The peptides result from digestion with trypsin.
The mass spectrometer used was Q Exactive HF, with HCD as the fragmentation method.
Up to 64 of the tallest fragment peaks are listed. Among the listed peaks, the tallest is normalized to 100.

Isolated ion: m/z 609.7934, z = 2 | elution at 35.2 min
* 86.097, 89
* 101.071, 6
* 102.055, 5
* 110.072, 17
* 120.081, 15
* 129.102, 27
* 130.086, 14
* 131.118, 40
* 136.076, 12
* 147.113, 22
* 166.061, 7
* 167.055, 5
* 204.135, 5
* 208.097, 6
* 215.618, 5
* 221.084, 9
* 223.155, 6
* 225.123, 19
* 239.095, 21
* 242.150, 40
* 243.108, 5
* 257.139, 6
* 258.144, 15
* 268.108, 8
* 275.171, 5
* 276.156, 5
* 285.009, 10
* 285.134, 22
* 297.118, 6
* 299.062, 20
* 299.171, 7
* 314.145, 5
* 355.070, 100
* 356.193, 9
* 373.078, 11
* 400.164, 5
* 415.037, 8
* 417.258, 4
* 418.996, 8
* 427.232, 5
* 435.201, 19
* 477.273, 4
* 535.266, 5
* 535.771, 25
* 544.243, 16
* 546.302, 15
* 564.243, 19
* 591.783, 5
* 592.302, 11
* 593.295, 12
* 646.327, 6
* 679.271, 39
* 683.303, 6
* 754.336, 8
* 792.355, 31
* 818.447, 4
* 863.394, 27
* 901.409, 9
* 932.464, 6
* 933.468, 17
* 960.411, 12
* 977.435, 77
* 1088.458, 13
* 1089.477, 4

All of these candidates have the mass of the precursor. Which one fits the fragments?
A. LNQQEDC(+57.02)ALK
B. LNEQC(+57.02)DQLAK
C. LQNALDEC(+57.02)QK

Select C (LQNALDEC(+57.02)QK). Per candidate, the matched b and y ions number 3 for A, 1 for B and 11 for C.

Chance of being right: 99%
Explained peaks:
86.097,imm. L/I
977.435,y8
242.150,b2
679.271,y5
792.355,y6
863.394,y7
129.102,y1-18
147.113,y1
564.243,y4
435.201,y3
225.123,b2-17
544.243,y9-18(2+)
258.144,y2-17
130.086,y1-17
1088.458,y9-17
960.411,y8-17
356.193,b3
299.171,internal NAL
101.071,imm. Q
275.171,y2
427.232,b4
243.108,internal QN
314.145,internal QNA
102.055,imm. E